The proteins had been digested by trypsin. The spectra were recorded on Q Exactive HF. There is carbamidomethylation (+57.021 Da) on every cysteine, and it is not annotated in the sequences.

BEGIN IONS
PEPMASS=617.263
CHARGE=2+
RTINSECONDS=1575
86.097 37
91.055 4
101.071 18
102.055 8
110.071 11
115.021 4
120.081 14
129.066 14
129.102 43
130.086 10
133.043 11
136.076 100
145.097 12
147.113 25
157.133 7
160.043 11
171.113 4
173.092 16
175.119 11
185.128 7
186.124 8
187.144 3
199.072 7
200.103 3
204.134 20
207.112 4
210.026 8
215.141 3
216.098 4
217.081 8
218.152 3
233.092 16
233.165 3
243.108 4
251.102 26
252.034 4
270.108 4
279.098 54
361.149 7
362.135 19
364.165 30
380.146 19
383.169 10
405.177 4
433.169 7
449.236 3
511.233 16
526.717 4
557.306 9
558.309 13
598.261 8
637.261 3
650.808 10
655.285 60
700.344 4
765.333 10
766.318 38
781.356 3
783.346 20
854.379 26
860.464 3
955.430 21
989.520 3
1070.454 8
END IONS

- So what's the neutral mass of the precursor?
  Result 1232.511 Da; calc: (m/z − 1.00728) × 2.

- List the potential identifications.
  YDTAQGSFCGK
ID confidence: very strong, 99%

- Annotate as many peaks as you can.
  y1	147.113
y2	204.134
y3	364.165
y4	511.233
y5	598.261
y6	655.285
y7	783.346
y8	854.379
y9	955.430
y10	1070.454
b2	279.098
b3	380.146
y1-H2O	129.102
y1-NH3	130.086
y2-H2O	186.124
y7-H2O	765.333
y7-NH3	766.318
y7-H2O^2	383.169
b3-H2O	362.135
b4-H2O	433.169
a2	251.102
int(TA-CO)	145.097
int(TA)	173.092
int(DT-H2O)	199.072
int(AQ)	200.103
int(DT)	217.081
Q immonium	101.071
F immonium	120.081
C(cam) immonium	133.043
Y immonium	136.076

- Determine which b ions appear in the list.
  b2 and b3.

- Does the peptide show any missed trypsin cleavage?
  Count: 0.

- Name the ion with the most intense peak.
  The signal at m/z 136.076 is annotated Y immonium: the immonium ion of tyrosine.

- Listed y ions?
  y1, y2, y3, y4, y5, y6, y7, y8, y9 and y10.